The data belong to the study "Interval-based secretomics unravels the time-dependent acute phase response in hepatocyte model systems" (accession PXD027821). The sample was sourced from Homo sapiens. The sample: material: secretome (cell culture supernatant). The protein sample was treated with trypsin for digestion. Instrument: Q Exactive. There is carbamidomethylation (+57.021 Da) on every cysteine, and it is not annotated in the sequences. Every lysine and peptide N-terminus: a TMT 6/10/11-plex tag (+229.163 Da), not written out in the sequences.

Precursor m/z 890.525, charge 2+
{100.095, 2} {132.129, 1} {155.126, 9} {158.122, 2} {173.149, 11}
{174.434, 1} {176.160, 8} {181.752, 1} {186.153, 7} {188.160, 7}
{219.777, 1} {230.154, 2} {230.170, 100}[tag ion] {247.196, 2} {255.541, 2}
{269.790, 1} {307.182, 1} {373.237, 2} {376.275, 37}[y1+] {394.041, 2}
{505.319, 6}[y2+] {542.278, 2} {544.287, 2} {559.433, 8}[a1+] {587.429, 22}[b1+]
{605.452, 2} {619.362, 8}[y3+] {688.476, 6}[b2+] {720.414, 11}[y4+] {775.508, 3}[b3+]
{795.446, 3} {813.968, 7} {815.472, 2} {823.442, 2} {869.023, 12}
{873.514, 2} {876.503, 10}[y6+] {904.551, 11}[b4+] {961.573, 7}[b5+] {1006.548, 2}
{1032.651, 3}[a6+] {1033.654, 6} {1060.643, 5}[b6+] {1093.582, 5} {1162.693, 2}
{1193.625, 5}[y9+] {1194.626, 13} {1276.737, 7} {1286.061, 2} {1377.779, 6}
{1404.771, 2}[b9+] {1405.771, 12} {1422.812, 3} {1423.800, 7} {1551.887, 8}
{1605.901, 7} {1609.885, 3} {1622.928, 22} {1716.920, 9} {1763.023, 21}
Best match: KTSEGVTNEK - firm, 99%
Modified residues: only the fixed ones
Calculated mass: 1779.0347 Da
Bond coverage: 9 of 9
Organism: Homo sapiens
Precursor neutral mass: 1779.035 Da
Residues whose order the peaks leave open: none